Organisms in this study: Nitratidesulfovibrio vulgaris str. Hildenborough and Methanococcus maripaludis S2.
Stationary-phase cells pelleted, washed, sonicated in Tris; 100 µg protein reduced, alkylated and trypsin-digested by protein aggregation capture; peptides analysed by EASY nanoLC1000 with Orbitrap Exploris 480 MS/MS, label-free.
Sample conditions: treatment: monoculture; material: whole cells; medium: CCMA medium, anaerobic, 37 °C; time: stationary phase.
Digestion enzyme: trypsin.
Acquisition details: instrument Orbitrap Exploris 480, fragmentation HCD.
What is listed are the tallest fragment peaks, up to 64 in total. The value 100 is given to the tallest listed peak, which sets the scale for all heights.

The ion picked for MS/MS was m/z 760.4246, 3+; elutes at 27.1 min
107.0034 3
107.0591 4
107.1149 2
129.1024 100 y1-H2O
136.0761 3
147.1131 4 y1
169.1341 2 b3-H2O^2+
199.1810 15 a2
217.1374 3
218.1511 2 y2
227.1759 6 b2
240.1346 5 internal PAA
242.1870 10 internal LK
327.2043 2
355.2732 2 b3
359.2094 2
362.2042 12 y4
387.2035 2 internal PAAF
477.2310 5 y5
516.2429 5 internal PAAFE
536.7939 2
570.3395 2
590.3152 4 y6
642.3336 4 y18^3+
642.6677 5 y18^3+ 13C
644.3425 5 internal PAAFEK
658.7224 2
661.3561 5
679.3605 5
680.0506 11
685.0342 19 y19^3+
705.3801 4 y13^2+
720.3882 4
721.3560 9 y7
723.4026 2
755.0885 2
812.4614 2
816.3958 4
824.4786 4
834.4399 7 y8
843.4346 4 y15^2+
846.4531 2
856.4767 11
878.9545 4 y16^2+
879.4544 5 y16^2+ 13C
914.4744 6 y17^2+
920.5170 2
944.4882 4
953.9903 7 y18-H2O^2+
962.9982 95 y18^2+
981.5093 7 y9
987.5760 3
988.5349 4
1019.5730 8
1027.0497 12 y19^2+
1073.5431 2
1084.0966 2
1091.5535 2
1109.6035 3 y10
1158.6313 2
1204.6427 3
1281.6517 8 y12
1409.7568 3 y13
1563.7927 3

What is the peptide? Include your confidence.
LLKPAAFEKGDKFIMLDGSAK
ID confidence: 99%